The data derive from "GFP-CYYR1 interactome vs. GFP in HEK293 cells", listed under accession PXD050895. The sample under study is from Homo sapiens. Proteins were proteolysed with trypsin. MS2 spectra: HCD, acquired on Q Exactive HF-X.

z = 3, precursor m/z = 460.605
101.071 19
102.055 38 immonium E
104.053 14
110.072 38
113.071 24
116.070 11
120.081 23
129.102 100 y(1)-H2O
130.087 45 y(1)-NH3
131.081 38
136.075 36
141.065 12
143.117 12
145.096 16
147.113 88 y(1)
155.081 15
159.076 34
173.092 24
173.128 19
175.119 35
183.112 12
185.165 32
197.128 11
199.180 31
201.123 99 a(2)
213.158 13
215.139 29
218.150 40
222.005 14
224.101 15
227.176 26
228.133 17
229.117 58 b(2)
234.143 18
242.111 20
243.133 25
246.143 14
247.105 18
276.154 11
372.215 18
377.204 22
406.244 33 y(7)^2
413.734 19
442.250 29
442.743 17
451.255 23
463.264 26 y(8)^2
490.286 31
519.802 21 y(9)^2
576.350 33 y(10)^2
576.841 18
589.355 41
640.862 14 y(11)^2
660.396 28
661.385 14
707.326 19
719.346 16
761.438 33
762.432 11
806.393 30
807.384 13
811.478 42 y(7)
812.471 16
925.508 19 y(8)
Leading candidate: VEILNPPREGKK
How sure: 99%
Monoisotopic mass: 1378.7932 Da; Explained intensity: 36%; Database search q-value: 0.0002; Source protein: Ubiquitin-like domain-containing CTD phosphatase 1 (UBLCP1, Q8WVY7); Position in protein: 127-138; Taxon: Homo sapiens; Precursor neutral mass: 1378.793 Da; Order not shown by the fragments: P6-K11
Another precursor seems to contribute: GTTAVLTEK/2 at m/z 460.26, with 159.076 b(2), 276.154 y(2), 377.204 y(3), 490.286 y(4), 589.355 y(5), 660.396 y(6), 761.438 y(7)